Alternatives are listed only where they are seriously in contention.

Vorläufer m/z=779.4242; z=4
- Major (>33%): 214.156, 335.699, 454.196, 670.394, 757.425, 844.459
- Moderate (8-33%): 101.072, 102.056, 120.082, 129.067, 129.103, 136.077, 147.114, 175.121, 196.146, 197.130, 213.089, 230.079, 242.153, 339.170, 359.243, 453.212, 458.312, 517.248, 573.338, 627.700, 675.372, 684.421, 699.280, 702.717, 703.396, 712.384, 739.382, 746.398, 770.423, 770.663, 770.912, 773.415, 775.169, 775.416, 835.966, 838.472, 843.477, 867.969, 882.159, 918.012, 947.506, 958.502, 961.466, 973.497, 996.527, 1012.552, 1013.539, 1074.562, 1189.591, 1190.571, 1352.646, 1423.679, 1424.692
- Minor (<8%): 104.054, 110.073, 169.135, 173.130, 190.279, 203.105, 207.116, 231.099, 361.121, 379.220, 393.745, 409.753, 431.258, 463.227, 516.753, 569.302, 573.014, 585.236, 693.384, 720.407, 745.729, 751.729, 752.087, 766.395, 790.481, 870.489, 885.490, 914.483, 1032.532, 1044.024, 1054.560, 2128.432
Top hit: QINDMGGILGRPVKLVAYDTESSPDVALR - 0.90
Theoretical neutral mass: 3113.6179 Da | Mass error: +16.0 ppm | Observed mass: 3113.668 Da
Ions assigned:
a1	101.072
E immonium	102.056
M immonium	104.054
Y immonium	136.077
int. PV-CO	169.135
y1	175.121
int. PV	197.130
int. TE-CO	203.105
int. PD	213.089
a2	214.156
int. ND	230.079
int. TE	231.099
b2	242.153
y6 2+	335.699
b3-NH3	339.170
y3	359.243
int. NDM	361.121
y7 2+	379.220
b4-H2O	453.212
b4-NH3	454.196
y4	458.312
b11-H2O 2+	569.302
y5	573.338
b5-NH3	585.236
y6	670.394
b7-NH3	699.280
y7	757.425
precursor-NH3 4+	775.169
precursor-NH3 4+ M+1	775.416
y24 3+	838.472
y8	844.459
y25 3+	882.159
y27 3+	958.502
y9	973.497
b19-NH3 2+	1012.552
y10	1074.562
y11	1189.591
y12	1352.646
y13	1423.679
y13 M+1	1424.692

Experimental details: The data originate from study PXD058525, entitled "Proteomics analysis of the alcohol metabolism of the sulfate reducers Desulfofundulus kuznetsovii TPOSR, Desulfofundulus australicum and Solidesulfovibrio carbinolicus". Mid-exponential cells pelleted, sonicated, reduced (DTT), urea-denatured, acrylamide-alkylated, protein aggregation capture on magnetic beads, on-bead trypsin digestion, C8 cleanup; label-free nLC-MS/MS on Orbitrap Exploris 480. Experimental condition: material: cells; genotype: wild type; treatment: electron donor: ethanol; dose: 20 mM; medium: sulfate basal medium with cobalt and vitamin B12; time: mid-exponential phase. Enzyme used for proteolysis: trypsin. Spectra from Orbitrap Exploris 480, fragmentation method HCD.